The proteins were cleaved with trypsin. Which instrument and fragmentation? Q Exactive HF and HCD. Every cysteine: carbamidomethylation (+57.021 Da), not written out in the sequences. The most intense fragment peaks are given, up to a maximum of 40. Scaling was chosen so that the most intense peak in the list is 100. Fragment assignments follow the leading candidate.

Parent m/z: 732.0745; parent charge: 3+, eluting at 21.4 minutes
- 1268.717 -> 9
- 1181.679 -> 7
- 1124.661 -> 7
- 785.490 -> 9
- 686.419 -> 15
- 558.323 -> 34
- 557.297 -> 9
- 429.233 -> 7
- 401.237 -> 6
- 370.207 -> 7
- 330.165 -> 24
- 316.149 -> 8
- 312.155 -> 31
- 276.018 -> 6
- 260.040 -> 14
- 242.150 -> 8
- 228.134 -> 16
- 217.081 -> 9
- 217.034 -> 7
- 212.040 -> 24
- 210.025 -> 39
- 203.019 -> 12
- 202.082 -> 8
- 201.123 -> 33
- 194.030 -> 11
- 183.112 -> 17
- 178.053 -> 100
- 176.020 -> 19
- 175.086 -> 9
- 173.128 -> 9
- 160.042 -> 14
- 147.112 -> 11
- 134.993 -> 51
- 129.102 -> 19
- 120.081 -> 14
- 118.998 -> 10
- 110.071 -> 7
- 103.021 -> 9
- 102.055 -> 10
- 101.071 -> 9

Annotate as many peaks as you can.
147.112 [y_1 +K] | 558.323 [y_6] | 686.419 [y_7 +K] | 785.490 [y_8 +V] | 1124.661 [y_11 +PEL] | 1181.679 [y_12 +G] | 1268.717 [y_13 +S] | 201.123 [b_2 +LS] | 330.165 [b_3 +E] | 429.233 [b_4 +V] | 129.102 [y_1-H2O] | 183.112 [b_2-H2O] | 312.155 [b_3-H2O] | 173.128 [a_2] | 401.237 [a_4] | 316.149 [SEV internal] | 370.207 [QLQ internal] | 101.071 [imm. Q] | 102.055 [imm. E]

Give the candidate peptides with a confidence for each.
LSEVQLQQSGPELVKPGASVK
Est. probability: 0.99